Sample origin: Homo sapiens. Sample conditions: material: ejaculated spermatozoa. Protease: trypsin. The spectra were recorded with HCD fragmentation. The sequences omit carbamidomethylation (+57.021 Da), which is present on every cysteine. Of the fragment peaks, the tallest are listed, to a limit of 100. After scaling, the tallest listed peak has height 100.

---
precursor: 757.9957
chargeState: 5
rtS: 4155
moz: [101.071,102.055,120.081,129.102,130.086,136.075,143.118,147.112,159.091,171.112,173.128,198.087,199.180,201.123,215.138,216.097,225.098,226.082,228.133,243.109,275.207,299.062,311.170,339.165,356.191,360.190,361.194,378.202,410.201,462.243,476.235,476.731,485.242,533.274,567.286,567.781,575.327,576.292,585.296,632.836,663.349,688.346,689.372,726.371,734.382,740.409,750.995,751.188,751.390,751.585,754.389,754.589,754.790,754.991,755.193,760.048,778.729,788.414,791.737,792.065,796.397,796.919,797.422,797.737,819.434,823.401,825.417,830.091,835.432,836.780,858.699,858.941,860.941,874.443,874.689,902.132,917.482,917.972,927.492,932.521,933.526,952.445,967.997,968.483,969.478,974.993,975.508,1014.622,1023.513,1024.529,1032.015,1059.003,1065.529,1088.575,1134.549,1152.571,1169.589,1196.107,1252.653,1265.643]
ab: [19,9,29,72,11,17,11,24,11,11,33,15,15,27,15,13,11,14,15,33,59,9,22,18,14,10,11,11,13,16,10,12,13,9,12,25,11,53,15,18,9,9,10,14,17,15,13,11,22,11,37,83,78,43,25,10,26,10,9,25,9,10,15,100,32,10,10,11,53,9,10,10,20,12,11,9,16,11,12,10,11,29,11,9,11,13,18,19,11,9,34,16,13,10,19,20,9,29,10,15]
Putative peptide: QNIAQREEISILGGTLNDLAKEKECLQACLDKK
Match probability: 99%
Mods: only the fixed ones
Chemical formula: C159H273N47O55S2
Mass error: -0.8 ppm
Bond coverage: 18 of 32
Organism: Homo sapiens
Precursor neutral mass: 3784.942 Da
Peaks accounted for: 101.071 is a1, 102.055 is immonium E, 129.102 is y1-H2O, 130.086 is y1-NH3, 143.118 is int(LG-CO), 147.112 is y1, 171.112 is int(LG), 173.128 is int(IS-CO), 198.087 is int(GGT-H2O), 201.123 is int(IS), 215.138 is int(TL), 216.097 is int(GGT), 225.098 is b2-H2O, 226.082 is b2-NH3, 228.133 is int(NI), 243.109 is b2, 275.207 is y2, 339.165 is b3-NH3, 356.191 is b3, 410.201 is b4-NH3, 476.235 is b8-H2O 2+, 476.731 is b8-NH3 2+, 485.242 is b8 2+, 533.274 is b9-NH3 2+, 576.292 is b10-H2O 2+, 585.296 is b10 2+, 632.836 is b11-H2O 2+, 663.349 is y5, 688.346 is y17 3+, 689.372 is b12-H2O 2+, 734.382 is y6, 754.389 is parent-H2O 5+, 754.589 is parent-NH3 5+, 754.790 is parent-NH3 5+ iso1, 754.991 is parent-NH3 5+ iso2, 755.193 is parent-NH3 5+ iso3, 778.729 is y20 3+, 796.919 is b15-H2O 2+, 797.422 is b15-NH3 2+, 797.737 is y21 3+, 823.401 is b7-NH3, 825.417 is y13 2+, 835.432 is y22 3+, 860.941 is y14 2+, 902.132 is y24 3+, 917.482 is y15 2+, 952.445 is b8-NH3, 967.997 is b18-H2O 2+, 968.483 is b18-NH3 2+, 969.478 is b8, 974.993 is y16 2+, 975.508 is b26 3+, 1024.529 is b19-H2O 2+, 1032.015 is y17 2+, 1065.529 is b9-NH3, 1152.571 is b10-NH3, 1169.589 is b10, 1196.107 is y21 2+, 1252.653 is y22 2+, 1265.643 is b11-NH3